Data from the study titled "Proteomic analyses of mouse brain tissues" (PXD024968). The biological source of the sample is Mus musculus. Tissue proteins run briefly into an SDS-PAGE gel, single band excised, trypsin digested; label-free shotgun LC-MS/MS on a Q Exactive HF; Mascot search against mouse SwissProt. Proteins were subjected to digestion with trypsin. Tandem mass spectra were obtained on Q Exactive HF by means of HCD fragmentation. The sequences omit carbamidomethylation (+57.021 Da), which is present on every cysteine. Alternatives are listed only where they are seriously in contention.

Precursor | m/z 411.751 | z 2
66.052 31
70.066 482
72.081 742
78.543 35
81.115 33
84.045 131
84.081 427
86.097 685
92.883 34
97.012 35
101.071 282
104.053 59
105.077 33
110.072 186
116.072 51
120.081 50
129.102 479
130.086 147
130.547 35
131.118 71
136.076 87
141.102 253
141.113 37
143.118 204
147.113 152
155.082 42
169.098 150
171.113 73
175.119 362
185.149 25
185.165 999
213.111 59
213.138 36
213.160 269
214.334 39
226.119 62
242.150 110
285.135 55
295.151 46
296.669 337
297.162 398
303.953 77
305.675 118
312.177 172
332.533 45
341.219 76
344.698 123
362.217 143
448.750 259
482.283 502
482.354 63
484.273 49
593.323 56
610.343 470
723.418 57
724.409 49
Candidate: VLQAVHR, probability 0.98
Chemical formula: C36H63N13O9
Calculated mass: 821.4872 Da
Matched intensity: 59%
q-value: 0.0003
Species: Mus musculus
Measured neutral mass: 821.487 Da
Residues the ladder does not order: A4-V5
Fragment ions:
| m/z | ion |
|---|---|
| 72.081 | imm(V) |
| 84.045 | imm(Q-NH3) |
| 86.097 | imm(L/I) |
| 101.071 | imm(Q) |
| 110.072 | imm(H) |
| 143.118 | internal AV-CO |
| 171.113 | internal AV |
| 175.119 | y1 |
| 185.165 | a2 |
| 213.160 | b2 |
| 242.150 | internal LQ |
| 295.151 | y2-NH3 |
| 297.162 | y5-NH3 2+ |
| 305.675 | y5 2+ |
| 312.177 | y2 |
| 341.219 | b3 |
| 362.217 | y6 2+ |
| 482.283 | y4 |
| 610.343 | y5 |